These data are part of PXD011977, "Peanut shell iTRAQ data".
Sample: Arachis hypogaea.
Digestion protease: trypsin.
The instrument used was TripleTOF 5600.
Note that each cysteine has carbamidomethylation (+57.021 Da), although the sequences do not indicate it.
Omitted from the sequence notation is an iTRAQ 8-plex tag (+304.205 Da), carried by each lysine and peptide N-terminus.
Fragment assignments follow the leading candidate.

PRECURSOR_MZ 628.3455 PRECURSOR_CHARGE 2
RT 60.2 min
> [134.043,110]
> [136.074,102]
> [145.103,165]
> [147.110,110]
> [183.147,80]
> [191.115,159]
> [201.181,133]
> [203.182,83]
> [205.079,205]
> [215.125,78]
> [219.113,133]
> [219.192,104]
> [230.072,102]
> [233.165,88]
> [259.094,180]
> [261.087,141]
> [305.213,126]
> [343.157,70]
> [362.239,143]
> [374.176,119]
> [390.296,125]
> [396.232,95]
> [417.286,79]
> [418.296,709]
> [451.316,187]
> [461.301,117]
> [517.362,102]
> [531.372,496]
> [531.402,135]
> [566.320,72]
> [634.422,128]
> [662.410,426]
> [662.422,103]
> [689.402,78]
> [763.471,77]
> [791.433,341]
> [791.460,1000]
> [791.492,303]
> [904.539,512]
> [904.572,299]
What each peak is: 134.043 y1 | 205.079 y2 | 418.296 b1 | 531.372 b2 | 662.422 b3 | 791.460 b4 | 904.539 b5 | 390.296 a1 | 634.422 a3 | 261.087 internal ME
Top hit: IIMELFAD (secure)
Modified residues: only the fixed ones | Monoisotopic mass: 1254.6837 Da | Precursor error: -5.7 ppm | Explained intensity: 45% | Bonds covered: 7 of 7 | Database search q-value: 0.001 | Precursor neutral mass: 1254.676 Da | Residues whose order the peaks leave open: none